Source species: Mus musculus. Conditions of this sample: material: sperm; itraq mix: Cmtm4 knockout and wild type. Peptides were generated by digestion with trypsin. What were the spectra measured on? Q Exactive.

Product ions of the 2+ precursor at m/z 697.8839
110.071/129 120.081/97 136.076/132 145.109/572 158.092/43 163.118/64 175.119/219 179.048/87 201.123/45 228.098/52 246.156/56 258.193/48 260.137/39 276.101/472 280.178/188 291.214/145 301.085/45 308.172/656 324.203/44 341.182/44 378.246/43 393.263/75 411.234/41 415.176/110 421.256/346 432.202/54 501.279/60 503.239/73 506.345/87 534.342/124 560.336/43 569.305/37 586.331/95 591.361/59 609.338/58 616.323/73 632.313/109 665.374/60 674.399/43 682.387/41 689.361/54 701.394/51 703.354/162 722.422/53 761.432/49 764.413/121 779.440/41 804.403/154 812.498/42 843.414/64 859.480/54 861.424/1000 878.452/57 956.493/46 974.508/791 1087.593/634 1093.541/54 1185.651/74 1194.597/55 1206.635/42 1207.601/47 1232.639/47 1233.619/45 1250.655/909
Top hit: (+144.10)-YLLGTSLARPC(+57.02)
Est. probability: 99%
Mods: an iTRAQ 4-plex tag on the N-terminus and carbamidomethylation on C11; Monoisotopic mass: 1393.7510 Da; Precursor mass error: +1.6 ppm; Intensity explained: 65%; Species: Mus musculus; Residues the ladder does not order: none
Ions assigned: {"y8": 861.42, "y9": 974.51, "b1": 308.17, "y10": 1087.59, "whole tag": 145.11, "y2": 276.10, "b2": 421.26, "a1": 280.18, "y6": 703.35, "y7": 804.40, "imm Y": 136.08, "b3": 534.34, "y3-NH3": 415.18, "y1": 179.05, "a3": 506.35, "a2": 393.26, "y4": 503.24, "y5": 616.32, "y8-H2O": 843.41, "b4": 591.36, "y3": 432.20, "b6-H2O": 761.43, "y9-H2O": 956.49, "int SL": 201.12, "b5-H2O": 674.40, "b9++": 560.34, "b6": 779.44}